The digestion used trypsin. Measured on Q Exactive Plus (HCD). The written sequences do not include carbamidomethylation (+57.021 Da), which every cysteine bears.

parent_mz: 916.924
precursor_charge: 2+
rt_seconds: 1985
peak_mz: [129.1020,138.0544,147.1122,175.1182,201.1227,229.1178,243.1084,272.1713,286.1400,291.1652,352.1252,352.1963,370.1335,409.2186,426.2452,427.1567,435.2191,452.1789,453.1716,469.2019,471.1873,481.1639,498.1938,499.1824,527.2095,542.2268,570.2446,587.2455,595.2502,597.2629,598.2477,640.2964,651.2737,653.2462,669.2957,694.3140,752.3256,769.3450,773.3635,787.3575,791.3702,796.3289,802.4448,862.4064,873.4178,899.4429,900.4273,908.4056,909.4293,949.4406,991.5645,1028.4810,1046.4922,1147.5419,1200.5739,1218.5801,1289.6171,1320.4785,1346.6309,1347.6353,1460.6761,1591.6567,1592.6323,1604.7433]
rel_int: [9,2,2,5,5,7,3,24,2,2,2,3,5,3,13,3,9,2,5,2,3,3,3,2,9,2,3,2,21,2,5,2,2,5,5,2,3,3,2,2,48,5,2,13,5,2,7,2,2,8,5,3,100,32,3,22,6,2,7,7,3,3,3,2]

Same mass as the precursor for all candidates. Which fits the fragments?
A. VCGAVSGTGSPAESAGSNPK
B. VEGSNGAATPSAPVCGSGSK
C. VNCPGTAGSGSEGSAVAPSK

B, that is, VEGSNGAATPSAPVCGSGSK. Matching b and y ions: 2 for A, 18 for B and 1 for C.

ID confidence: confident, 99%
Identified fragments: 129.1020 (y1-18), 147.1122 (y1), 201.1227 (a2), 229.1178 (b2), 243.1084 (internal NGA), 286.1400 (b3), 291.1652 (y3), 435.2191 (y5), 469.2019 (b5-18), 527.2095 (b6-17), 595.2502 (y6), 597.2629 (b7-18), 598.2477 (b7-17), 694.3140 (y7), 769.3450 (b9-18), 773.3635 (y8-18), 787.3575 (b9), 791.3702 (y8), 862.4064 (y9), 908.4056 (p-17^2), 949.4406 (y10), 1028.4810 (y11-18), 1046.4922 (y11), 1147.5419 (y12), 1200.5739 (y13-18), 1218.5801 (y13), 1289.6171 (y14), 1346.6309 (y15), 1347.6353 (y15 iso1), 1460.6761 (y16), 1604.7433 (y18)